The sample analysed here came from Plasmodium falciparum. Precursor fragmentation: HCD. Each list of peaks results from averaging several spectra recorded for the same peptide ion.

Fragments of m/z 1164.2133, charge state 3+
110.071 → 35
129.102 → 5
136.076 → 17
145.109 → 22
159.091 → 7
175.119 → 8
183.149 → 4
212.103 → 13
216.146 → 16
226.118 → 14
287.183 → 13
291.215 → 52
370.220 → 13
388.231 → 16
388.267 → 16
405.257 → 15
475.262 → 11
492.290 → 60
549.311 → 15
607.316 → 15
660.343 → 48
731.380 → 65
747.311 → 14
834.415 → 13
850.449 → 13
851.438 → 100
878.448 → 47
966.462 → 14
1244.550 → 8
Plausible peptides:
- (itraq4)-AATSGQAFPQC(cam)VFDHWSVLYDDPFDSNK(itraq4) (secure, 99%)
Mods: an iTRAQ 4-plex tag on the N-terminus, carbamidomethylation on C11 and an iTRAQ 4-plex tag on K28; Calculated mass: 3489.6179 Da; Order not shown by the fragments: G5-Q6, P9-L19, Y20-D21, P23-F24
Peak assignments: y6 at 851.438, b7 at 731.380, y3 at 492.290, y1 at 291.215, b6 at 660.343, b8 at 878.448, immonium H at 110.071, cleaved tag at 145.109, immonium Y at 136.076, b3 at 388.231, b1 at 216.146, y4 at 607.316, y2 at 405.257, internal PQ at 226.118, y7 at 966.462, internal PQC(cam)VFD at 747.311, b2 at 287.183, a8 at 850.449, b3-H2O at 370.220, y6-NH3 at 834.415, b4 at 475.262, y9 at 1244.550, immonium W at 159.091